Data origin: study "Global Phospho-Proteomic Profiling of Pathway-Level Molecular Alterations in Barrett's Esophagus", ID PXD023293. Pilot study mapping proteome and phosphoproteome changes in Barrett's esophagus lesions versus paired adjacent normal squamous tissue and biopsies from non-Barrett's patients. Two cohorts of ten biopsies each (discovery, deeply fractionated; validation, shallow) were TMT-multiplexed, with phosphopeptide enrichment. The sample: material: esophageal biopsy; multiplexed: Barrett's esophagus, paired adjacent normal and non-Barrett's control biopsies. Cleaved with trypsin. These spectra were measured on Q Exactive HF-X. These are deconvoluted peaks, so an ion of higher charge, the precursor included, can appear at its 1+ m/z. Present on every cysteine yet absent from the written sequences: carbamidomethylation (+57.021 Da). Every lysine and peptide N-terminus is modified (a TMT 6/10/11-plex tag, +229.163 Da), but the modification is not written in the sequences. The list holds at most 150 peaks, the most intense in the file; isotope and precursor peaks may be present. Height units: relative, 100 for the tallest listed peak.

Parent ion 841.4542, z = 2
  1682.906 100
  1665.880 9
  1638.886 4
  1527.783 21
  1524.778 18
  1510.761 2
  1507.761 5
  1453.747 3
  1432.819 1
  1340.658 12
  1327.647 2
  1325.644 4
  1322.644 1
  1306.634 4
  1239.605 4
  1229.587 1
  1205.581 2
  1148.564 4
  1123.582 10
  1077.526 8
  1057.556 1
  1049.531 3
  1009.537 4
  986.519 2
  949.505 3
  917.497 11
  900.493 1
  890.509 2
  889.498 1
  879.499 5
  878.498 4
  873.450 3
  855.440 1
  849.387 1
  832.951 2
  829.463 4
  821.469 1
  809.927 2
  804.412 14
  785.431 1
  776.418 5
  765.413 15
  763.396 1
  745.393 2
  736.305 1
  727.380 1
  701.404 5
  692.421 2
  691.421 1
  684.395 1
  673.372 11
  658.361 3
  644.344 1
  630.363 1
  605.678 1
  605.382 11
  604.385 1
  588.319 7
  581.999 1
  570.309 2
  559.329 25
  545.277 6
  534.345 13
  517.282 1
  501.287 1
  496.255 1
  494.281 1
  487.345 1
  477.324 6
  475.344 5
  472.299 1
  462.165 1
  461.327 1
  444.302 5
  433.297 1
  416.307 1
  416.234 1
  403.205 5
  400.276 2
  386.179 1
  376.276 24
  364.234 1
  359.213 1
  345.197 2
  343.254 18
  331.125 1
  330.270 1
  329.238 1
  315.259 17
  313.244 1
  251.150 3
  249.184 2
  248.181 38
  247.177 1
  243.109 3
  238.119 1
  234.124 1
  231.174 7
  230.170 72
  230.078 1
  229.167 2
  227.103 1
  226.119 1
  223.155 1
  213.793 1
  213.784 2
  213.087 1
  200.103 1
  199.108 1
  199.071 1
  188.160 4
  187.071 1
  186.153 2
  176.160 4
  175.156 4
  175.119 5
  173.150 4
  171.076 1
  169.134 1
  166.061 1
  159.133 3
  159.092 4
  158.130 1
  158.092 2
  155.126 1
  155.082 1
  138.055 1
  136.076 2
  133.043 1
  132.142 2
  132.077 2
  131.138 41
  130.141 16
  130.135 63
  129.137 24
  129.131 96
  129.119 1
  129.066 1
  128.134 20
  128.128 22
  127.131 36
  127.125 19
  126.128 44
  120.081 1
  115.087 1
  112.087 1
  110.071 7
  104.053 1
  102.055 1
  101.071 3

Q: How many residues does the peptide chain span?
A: It contains 11 residues.

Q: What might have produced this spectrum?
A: ITDNMLCAGTK
Probability correct: 0.99

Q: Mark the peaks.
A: imm(M) (104.053), tag reporter (126.128), tag reporter (127.125), tag reporter (127.131), tag reporter (128.128), tag reporter (128.134), tag reporter (129.131), tag reporter (129.137), tag reporter (130.135), tag reporter (130.141), tag reporter (131.138), tag reporter M+1 (132.142), imm(C(cam)) (133.043), whole tag (230.170), whole tag M+1 (231.174), a1 (315.259), internal-TDN (331.125), b1 (343.254), y1 (376.276), a2 (416.307), b2 (444.302), internal-TDNM (462.165), y2 (477.324), y3 (534.345), b3 (559.329), y4 (605.382), b4 (673.372), y5 (765.413), a5 (776.418), b5 (804.412), y6 (878.498), a6 (889.498), b6 (917.497), y7 (1009.537), a7 (1049.531), b7 (1077.526), y8 (1123.582), b8 (1148.564), b9 (1205.581), b10 (1306.634)

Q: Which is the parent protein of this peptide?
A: Kallikrein-13 (KLK13, Q9UKR3), residues 197 to 207.